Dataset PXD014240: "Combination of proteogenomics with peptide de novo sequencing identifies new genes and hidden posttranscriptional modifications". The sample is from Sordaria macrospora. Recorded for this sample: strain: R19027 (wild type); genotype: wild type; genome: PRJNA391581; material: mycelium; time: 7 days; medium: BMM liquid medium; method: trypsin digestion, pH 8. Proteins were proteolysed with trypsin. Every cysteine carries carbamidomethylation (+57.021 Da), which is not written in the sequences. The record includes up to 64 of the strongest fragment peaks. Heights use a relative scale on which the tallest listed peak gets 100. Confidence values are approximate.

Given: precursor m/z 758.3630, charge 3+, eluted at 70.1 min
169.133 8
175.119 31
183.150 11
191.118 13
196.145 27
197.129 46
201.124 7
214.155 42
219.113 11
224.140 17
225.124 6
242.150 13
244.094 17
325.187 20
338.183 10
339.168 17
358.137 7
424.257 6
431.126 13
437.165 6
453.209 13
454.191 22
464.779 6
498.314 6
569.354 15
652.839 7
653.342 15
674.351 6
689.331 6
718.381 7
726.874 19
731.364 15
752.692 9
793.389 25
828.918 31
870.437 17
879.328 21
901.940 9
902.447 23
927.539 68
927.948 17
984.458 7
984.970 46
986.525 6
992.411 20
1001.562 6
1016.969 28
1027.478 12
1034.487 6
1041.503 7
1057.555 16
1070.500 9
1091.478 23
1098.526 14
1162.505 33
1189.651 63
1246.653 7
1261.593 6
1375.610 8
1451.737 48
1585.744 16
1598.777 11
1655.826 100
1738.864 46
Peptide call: QLNDM[Oxidation]GFFDFDQNVAALRR (99%)
Matched intensity: 46%
Bond coverage: 8 of 18
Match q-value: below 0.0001
Protein: Deubiquitination-protection protein dph1 (SMACR_00410, A0A8S8ZWH7)
Protein positions: 403-421
Species: Sordaria macrospora
Order not fixed by the main ion series: Q1-L2, N3-D4, G6-F7, F10-D11, Q12-R18
Peak annotations: 175.119 -> y_1+, 214.155 -> a_2+, 224.140 -> b_2-H2O+, 225.124 -> b_2-NH3+, 242.150 -> b_2+, 244.094 -> int. DQ, 338.183 -> b_3-H2O+, 339.168 -> b_3-NH3+, 358.137 -> int. DQN, 453.209 -> b_4-H2O+, 454.191 -> b_4-NH3+, 498.314 -> y_4-NH3+, 569.354 -> y_5-NH3+, 652.839 -> y_11++, 752.692 -> precursor-NH3+++, 901.940 -> y_15++, 927.539 -> y_8+, 1189.651 -> y_10+, 1451.737 -> y_12+, 1655.826 -> y_14+, 1738.864 -> y_15-CH4SO+